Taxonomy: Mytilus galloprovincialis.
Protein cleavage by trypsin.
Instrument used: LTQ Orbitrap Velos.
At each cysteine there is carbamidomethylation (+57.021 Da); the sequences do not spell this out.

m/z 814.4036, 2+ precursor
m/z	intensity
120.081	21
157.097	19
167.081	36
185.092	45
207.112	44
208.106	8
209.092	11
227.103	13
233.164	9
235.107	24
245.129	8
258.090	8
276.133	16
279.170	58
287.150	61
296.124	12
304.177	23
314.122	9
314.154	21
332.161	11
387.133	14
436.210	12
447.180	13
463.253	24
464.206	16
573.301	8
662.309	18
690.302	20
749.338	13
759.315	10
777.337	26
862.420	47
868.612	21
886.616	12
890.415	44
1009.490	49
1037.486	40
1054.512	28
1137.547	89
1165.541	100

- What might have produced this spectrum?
  1) FRCPESLFQPSFL 0.99

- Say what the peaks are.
  y2 (279.170) | y4 (463.253) | b2 (304.177) | b3 (464.206) | b5 (690.302) | b6 (777.337) | b7 (890.415) | b8 (1037.486) | b9 (1165.541) | y5-18 (573.301) | b2-17 (287.150) | b3-17 (447.180) | b6-18 (759.315) | a3 (436.210) | a5 (662.309) | a6 (749.338) | a7 (862.420) | a8 (1009.490) | a9 (1137.547) | PS-28 internal (157.097) | PS-18 internal (167.081) | PS internal (185.092) | SF-28 internal (207.112) | PE-18 internal (209.092) | PE internal (227.103) | SF internal (235.107) | CP internal (258.090) | FQ internal (276.133) | PSF internal (332.161) | CPE internal (387.133) | immonium F (120.081)

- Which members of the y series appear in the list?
  y2 and y4.

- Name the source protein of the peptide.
  Actin (Q9Y0D6), residues 256 to 268 (shared; other genes: 1).

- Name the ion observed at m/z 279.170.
  m/z 279.170 = y2; the last 2 residues (FL), charge 1+.